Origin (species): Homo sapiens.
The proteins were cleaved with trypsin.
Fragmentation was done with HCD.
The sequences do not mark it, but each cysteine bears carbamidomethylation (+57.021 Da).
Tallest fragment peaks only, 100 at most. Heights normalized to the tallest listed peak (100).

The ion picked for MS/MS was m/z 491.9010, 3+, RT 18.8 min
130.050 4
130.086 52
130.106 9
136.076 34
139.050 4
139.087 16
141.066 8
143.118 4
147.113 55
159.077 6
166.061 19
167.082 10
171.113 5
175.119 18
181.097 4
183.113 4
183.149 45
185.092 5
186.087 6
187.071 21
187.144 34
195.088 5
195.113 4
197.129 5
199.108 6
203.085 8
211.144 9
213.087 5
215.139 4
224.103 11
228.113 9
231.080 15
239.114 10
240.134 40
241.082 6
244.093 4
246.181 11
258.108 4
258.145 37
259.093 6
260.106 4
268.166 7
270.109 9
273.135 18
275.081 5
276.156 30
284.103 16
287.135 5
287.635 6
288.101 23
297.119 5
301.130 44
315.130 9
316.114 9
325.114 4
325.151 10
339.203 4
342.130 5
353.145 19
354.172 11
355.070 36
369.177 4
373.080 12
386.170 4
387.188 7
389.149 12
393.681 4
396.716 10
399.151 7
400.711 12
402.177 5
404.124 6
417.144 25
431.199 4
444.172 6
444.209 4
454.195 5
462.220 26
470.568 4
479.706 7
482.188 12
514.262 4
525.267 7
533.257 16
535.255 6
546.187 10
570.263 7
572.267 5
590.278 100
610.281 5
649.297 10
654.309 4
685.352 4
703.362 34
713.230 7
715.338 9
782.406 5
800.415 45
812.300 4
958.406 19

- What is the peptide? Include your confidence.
  [Acetyl]-MGGEEKPIGAGEEK, 99%

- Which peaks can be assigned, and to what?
    130.086 y1-NH3
  143.118 internal IG-CO
  147.113 y1
  159.077 internal GE-CO
  171.113 internal IG
  183.149 internal PI-CO
  186.087 internal GAG
  187.071 internal GE
  203.085 a2
  211.144 internal PI
  231.080 b2
  241.082 internal EE-H2O
  244.093 internal GGE
  258.108 internal AGE
  258.145 y2-H2O
  259.093 internal EE
  260.106 a3
  268.166 internal PIG
  276.156 y2
  288.101 b3
  315.130 internal GAGE
  316.114 internal GEE
  339.203 internal PIGA
  386.170 b7++
  387.188 y3-H2O
  389.149 a4
  400.711 y8++
  417.144 b4
  444.209 y4-H2O
  462.220 y4
  525.267 internal PIGAGE
  533.257 y5
  535.255 b11++
  546.187 b5
  572.267 y6-H2O
  590.278 y6
  685.352 y7-H2O
  703.362 y7
  782.406 y8-H2O
  800.415 y8

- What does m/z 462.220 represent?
  It is y4 at m/z 462.220: the last 4 residues (GEEK), charge 1+.

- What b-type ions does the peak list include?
  b2, b3, b4, b5, b7 and b11.

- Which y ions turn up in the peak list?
  y1, y2, y4, y5, y6, y7 and y8.